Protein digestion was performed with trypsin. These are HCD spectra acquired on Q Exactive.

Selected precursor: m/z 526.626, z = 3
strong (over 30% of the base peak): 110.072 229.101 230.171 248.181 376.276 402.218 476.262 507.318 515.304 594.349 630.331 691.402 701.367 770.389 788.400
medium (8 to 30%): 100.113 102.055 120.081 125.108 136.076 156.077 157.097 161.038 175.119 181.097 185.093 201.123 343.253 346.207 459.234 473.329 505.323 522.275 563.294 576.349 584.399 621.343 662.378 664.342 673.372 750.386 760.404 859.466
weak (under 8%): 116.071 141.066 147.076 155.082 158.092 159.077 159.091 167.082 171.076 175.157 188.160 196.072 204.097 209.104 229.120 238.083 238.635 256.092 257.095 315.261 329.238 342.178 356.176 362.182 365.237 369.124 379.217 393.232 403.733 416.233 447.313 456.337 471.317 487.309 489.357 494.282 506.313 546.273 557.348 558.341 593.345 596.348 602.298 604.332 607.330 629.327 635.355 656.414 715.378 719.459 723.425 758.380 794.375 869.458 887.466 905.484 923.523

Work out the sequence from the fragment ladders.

The precursor sits at m/z 526.626 with charge 3+, so the neutral mass is 1576.856 Da.

y series, read from the C-terminus, starting from water plus a proton (19.018):
y1 376.276: +357.258 = K(+229.16)
y2 507.318: +131.042 = M
y3 594.349: +87.031 = S
y4 691.402: +97.053 = P
Remaining mass between the last y ion and MH+: 886.46 = residues left unassigned

b series, read from the N-terminus, starting from a proton (1.007):
b2 402.218: +401.211 = maybe D + G, after taking off the terminal +229.16; order not shown
b3 515.304: +113.086 = L/I
b4 630.331: +115.027 = D
b5 701.367: +71.036 = A
b6 788.400: +87.033 = S
b7 887.466: +99.066 = V

These singly charged ions give only part of the sequence: [401.211]LDASVPSMK[+229.1629]. Mass does not tell L from I, so L stands for either.

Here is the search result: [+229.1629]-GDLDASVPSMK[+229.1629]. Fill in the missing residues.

The gap of 401.211 is [+229.1629]-GD, calculated 401.211.
Its calculated mass is 1576.854 Da, and the precursor gives 1576.856.

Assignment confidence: 0.99
Peak annotations: b4 (630.33), y4 (691.40), tag ion (230.17), y3 (594.35), b6-H2O (770.39), y1 (376.28), b6 (788.40), y2 (507.32), b5 (701.37), b2 (402.22), b3 (515.30), a6 (760.40), internal PS (185.09), y4++ (346.21), internal PS-CO (157.10), a5 (673.37), internal DL-CO (201.12), internal PS-H2O (167.08), internal AS (159.08), internal AS-H2O (141.07), b7 (887.47), a3 (487.31), internal DL (229.12), b7-H2O (869.46)